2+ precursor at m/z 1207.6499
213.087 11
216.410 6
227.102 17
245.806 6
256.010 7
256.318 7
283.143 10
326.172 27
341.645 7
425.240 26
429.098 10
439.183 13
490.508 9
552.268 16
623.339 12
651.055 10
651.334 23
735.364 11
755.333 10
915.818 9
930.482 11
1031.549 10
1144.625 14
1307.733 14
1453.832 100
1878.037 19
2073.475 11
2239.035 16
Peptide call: YFPEPDLVPIVITDEQIAQVK [0.90]
Mods: none
Molecular formula: C113H176N24O34
Monoisotopic mass: 2413.2781 Da
Precursor mass error: +3.0 ppm
Share of listed intensity explained: 61%
Cleavages seen: 5 of 20
Organism: Pseudoramibacter alactolyticus
Measured neutral mass: 2413.285 Da
Labelled peaks: y13 1453.832, internal PDL 326.172, internal PDLV 425.240, internal PEPDLV 651.334, y17 1878.037, internal PEPDL 552.268, y10 1144.625, internal PEPD 439.183, y8 930.482, y9 1031.549, a2 283.143

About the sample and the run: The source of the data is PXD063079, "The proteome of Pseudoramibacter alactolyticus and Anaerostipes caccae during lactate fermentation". The study covers Anaerostipes caccae and Pseudoramibacter alactolyticus. Recorded for this sample: material: cells; time: mid-exponential phase. Enzyme: trypsin. Spectra were acquired by HCD fragmentation; the instrument was Q Exactive.